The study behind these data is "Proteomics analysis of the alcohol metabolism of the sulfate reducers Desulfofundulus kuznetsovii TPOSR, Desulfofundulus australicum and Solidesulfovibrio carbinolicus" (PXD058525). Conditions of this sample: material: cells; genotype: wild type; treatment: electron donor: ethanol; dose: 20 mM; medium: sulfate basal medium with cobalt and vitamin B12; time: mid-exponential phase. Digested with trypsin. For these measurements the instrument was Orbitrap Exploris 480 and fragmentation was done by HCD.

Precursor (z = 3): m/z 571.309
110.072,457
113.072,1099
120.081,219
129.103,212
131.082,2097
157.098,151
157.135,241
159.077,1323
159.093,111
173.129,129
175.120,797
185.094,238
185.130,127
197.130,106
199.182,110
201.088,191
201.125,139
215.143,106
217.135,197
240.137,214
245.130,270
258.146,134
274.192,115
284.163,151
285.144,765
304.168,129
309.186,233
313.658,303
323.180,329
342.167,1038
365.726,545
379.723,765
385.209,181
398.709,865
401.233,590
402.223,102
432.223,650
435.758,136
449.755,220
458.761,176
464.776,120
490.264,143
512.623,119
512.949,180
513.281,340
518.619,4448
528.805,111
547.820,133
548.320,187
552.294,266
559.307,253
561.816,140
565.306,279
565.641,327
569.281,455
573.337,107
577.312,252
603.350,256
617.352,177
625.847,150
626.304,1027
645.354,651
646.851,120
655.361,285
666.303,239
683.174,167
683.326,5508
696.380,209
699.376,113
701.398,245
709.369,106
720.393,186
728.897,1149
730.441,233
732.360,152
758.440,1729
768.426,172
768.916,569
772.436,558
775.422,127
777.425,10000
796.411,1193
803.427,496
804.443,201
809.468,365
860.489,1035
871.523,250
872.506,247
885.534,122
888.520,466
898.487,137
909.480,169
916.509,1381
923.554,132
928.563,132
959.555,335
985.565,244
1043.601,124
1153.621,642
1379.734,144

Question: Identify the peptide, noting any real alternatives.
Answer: GTPFRPFLIGGHQER
ID confidence: very high, 99%

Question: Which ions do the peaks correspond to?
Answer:
y13++	777.425
y6	683.326
y13+++	518.619
a2	131.082
internal-PFRPFL	758.440
b8	916.509
b2	159.077
y7	796.411
y12++	728.897
y6++	342.167
y5	626.304
y7++	398.709
y1	175.120
y4++	285.144
internal-PFRPF	645.354
y3	432.223
y10	1153.621
internal-PFR	401.233
y13-NH3++	768.916
b7	803.427
a8	888.520
immonium H	110.072
y4	569.281
precursor-NH3+++	565.641
y5++	313.658
y11++	655.361
precursor-H2O+++	565.306
internal-PF	245.130
b5	559.307
y10++	577.312
y6-NH3	666.303
b8-H2O++	449.755
immonium F	120.081
internal-PF-CO	217.135
y12-NH3++	720.393
b8++	458.761
y13-H2O++	768.426
b8-H2O	898.487
y2	304.168
y11-NH3++	646.851